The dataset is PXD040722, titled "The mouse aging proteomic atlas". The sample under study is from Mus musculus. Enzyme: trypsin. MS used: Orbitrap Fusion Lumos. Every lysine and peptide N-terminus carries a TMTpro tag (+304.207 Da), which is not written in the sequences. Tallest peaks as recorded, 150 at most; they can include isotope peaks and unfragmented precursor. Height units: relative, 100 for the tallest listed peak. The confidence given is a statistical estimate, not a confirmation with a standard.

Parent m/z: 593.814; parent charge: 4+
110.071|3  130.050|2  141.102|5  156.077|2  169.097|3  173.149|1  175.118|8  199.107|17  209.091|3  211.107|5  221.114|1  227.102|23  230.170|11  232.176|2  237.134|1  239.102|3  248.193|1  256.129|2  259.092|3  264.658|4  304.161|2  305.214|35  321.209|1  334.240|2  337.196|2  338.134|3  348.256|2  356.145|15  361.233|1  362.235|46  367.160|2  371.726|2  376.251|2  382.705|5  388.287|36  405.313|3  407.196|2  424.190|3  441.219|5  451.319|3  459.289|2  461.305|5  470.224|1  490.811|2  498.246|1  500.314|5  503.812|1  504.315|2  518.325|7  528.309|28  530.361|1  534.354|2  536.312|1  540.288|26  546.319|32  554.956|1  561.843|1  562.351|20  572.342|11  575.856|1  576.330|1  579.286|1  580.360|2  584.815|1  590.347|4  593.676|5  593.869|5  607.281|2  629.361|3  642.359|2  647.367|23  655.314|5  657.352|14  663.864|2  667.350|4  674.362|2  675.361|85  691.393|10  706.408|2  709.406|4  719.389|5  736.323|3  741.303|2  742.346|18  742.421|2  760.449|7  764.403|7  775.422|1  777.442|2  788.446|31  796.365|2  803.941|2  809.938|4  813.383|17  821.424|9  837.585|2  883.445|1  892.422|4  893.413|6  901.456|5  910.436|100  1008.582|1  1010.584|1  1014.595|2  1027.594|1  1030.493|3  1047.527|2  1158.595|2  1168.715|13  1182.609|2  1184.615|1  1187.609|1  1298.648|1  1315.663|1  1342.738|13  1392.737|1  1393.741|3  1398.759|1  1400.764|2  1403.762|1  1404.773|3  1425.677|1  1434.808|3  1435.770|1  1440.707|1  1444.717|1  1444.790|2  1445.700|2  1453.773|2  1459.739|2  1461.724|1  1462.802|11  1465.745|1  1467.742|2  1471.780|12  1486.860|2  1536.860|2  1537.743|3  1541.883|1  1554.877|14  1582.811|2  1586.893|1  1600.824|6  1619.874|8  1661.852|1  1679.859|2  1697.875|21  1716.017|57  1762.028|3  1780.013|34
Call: GPSEPEEKPASDVHER (confidence 0.99)
Modifications: only the fixed ones; Molecular formula: C89[13C]14H164N24[15N]4O35; Monoisotopic mass: 2371.2265 Da; Explained intensity: 64%; Protein: Obscurin (Obscn, A2AAJ9); Residues: 6301-6316
Identified fragments: 175.118 is y1 | 304.161 is y2 | 441.219 is y3 | 221.114 is y3^2 | 540.288 is y4 | 655.314 is y5 | 742.346 is y6 | 813.383 is y7 | 407.196 is y7^2 | 910.436 is y8 | 1342.738 is y9 | 1471.780 is y10 | 1600.824 is y11 | 1697.875 is y12 | 362.235 is b1 | 459.289 is b2 | 546.319 is b3 | 675.361 is b4 | 901.456 is b6 | 1030.493 is b7 | 1462.802 is b8 | 424.190 is y3-NH3 | 796.365 is y7-NH3 | 892.422 is y8-H2O | 893.413 is y8-NH3 | 1453.773 is y10-H2O | 1582.811 is y11-H2O | 1679.859 is y12-H2O | 528.309 is b3-H2O | 657.352 is b4-H2O | 883.445 is b6-H2O | 1444.790 is b8-H2O | 334.240 is a1 | 518.325 is a3 | 647.367 is a4 | 1434.808 is a8 | 141.102 is PA-CO internal | 169.097 is PA internal | 199.107 is EP-CO internal | 209.091 is EP-H2O internal | 227.102 is EP internal | 237.134 is VH internal | 256.129 is PAS internal | 259.092 is EE internal | 338.134 is EPE-H2O internal | 356.145 is EPE internal | 470.224 is PASDV internal | 530.361 is KP internal | 534.354 is EK-CO internal | 562.351 is EK internal | 607.281 is PASDVH internal | 691.393 is EEK internal | 788.446 is PEEK internal | 110.071 is H immonium | 305.214 is tag ion